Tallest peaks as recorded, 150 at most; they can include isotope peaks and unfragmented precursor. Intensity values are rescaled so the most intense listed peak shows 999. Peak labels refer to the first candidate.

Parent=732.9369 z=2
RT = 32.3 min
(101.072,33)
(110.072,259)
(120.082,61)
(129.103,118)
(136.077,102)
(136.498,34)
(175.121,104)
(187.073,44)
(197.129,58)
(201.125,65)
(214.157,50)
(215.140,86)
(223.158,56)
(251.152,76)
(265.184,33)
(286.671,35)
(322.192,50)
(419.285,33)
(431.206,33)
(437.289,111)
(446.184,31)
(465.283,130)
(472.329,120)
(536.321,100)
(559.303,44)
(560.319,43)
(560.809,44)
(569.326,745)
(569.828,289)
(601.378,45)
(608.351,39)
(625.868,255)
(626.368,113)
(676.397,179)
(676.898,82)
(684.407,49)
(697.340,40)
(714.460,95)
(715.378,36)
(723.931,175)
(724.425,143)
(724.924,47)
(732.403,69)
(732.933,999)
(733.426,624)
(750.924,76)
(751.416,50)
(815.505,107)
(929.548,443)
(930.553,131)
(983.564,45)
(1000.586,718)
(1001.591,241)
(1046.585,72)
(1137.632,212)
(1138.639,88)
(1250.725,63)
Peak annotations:
- y1, 175.121
- y4, 472.329
- y5, 601.378
- y6, 714.460
- y7, 815.505
- y8, 929.548
- y9, 1000.586
- y10, 1137.632
- y10(2+), 569.326
- y11, 1250.725
- y11(2+), 625.868
- y12(2+), 676.397
- b2, 215.140
- b4, 465.283
- b5, 536.321
- b7, 751.416
- y9-NH3, 983.564
- y10-H2O(2+), 560.319
- y10-NH3(2+), 560.809
- b2-H2O, 197.129
- b10-H2O, 1046.585
- a4, 437.289
- parent-H2O(2+), 723.931
- parent(2+), 732.933
- internal LH-CO, 223.158
- internal LH, 251.152
- internal LHA, 322.192
- immonium H, 110.072
- y10(2+) isotope, 569.828
- y11(2+) isotope, 626.368
- y12(2+) isotope, 676.898
- y8 isotope, 930.553
- y9 isotope, 1001.591
- y10 isotope, 1138.639
Peptide candidates:
* LTLHANTLEALLR | 99%
PTMs: none
Chemical formula: C65H113N19O19
Theoretical neutral mass: 1463.8460 Da
Precursor mass error: +9.0 ppm
Bonds covered: 10 of 12
Source protein: Sensory/regulatory protein RpfC (C3Y92_08115, A0A4P6HJY6)
Protein positions: 262-274
Observed mass: 1463.859 Da
Residues the ladder does not order: A10-L12

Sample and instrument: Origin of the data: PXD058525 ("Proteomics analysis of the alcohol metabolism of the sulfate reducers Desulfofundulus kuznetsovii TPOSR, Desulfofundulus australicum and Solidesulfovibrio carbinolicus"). Conditions of this sample: material: cells; genotype: wild type; treatment: electron donor: ethanol; dose: 20 mM; medium: sulfate basal medium with cobalt and vitamin B12; time: mid-exponential phase. The digestion used trypsin. Instrument: Orbitrap Exploris 480 (fragmentation by HCD).